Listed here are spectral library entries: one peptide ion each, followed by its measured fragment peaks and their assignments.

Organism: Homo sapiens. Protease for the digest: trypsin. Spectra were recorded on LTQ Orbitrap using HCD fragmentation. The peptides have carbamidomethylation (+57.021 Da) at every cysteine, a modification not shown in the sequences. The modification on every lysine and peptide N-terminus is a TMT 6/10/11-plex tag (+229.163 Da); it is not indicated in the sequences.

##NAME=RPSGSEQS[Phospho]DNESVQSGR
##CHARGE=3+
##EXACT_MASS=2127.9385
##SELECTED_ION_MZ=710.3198
mz	relative abundance	Ion
102.05	0.03	imm(E)
152.06	0.02
158.09	0.03	y1-NH3
173.09	0.04
175.12	0.07	y1
193.64	0.02	b1²⁺
201.09	0.03
232.14	0.02	y2
302.15	0.02	y3-NH3
319.17	0.07	y3
343.71	0.03
344.25	0.03
357.71	0.02	b5²⁺
386.27	0.04	b1
408.23	0.06
422.23	0.12	b6²⁺
430.20	0.02	y4-NH3
447.23	0.08	y4
472.26	0.05
486.26	0.07	b7²⁺
520.77	0.09	b8-H3PO4²⁺
529.28	0.02
529.78	0.03
546.30	0.05	y5
569.77	0.02
578.28	0.21	b9-H3PO4²⁺
587.29	0.04
610.35	0.03	b4-NH3
626.79	0.02
633.33	0.14	y6
635.30	0.06	b10-H3PO4²⁺
665.65	0.03
665.99	0.06
667.66	0.03
671.66	0.14
671.99	0.35
677.33	0.05
677.66	1.00	prec-H3PO4³⁺
683.66	0.14
685.83	0.04
697.39	0.03	b5-NH3
699.83	0.06	b11-H3PO4²⁺
704.31	0.02	prec-H2O³⁺
704.65	0.04	prec-NH3³⁺
722.36	0.02
734.34	0.04
734.84	0.05
743.34	0.05	b12-H3PO4²⁺
743.84	0.05	b12-H3PO4²⁺+i
744.36	0.03	y7-H2O
762.37	0.06	y7
792.88	0.02	b13-H3PO4²⁺
815.46	0.02	a6
826.43	0.03	b6-NH3
843.46	0.03	b6
856.90	0.03	b14-H3PO4²⁺
859.39	0.02	y8-NH3
876.42	0.14	y8
929.42	0.02
937.43	0.04
937.93	0.05
991.44	0.05	y9
1060.46	0.05	y10-H3PO4
1188.52	0.02	y11-H3PO4
Estimated confidence: confident, 99%